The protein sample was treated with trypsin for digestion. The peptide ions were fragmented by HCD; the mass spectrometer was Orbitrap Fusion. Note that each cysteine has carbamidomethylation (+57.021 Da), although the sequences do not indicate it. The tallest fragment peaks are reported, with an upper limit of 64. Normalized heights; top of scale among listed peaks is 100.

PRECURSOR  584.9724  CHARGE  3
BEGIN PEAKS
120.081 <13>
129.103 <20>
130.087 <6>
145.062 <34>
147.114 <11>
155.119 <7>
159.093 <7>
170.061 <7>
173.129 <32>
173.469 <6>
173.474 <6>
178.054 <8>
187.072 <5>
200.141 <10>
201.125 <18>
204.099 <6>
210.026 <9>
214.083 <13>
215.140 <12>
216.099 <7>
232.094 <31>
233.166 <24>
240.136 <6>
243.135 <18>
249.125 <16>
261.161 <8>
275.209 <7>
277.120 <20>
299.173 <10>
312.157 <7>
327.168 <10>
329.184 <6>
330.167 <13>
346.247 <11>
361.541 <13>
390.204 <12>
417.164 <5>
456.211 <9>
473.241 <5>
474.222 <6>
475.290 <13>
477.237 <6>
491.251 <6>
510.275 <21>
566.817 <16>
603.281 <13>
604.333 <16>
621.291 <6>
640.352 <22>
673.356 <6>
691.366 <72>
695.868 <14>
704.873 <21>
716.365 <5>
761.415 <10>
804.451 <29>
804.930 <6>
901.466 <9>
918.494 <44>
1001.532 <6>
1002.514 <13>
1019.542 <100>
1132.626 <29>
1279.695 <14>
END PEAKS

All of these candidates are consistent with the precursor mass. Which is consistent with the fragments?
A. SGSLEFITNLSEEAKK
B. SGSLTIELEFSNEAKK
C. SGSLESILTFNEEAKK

The answer is A, SGSLEFITNLSEEAKK.

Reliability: very high
Matched peaks: {"imm. F": 120.081, "y1-H2O": 129.103, "y1-NH3": 130.087, "b2": 145.062, "y1": 147.114, "internal SL-CO": 173.129, "internal AK": 200.141, "internal SL": 201.125, "a3": 204.099, "b3-H2O": 214.083, "internal IT": 215.140, "internal TN": 216.099, "b3": 232.094, "internal FI-CO": 233.166, "internal LE": 243.135, "internal EF-CO": 249.125, "internal FI": 261.161, "y2": 275.209, "internal EF": 277.120, "internal SLE-H2O": 312.157, "b4-H2O": 327.168, "internal ITN": 329.184, "internal SLE": 330.167, "y3": 346.247, "internal LEF": 390.204, "internal SEEA": 417.164, "b5-H2O": 456.211, "b5": 474.222, "y4": 475.290, "internal SLEF": 477.237, "internal EFIT": 491.251, "y9^2": 510.275, "y10^2": 566.817, "b6-H2O": 603.281, "y5": 604.333, "b6": 621.291, "y11^2": 640.352, "y6-H2O": 673.356, "y6": 691.366, "y12-H2O^2": 695.868, "y12^2": 704.873, "b7-H2O": 716.365, "y13^2": 761.415, "y7": 804.451, "y14^2": 804.930, "y8-NH3": 901.466, "y8": 918.494, "y9-H2O": 1001.532, "y9-NH3": 1002.514, "y9": 1019.542, "y10": 1132.626, "y11": 1279.695}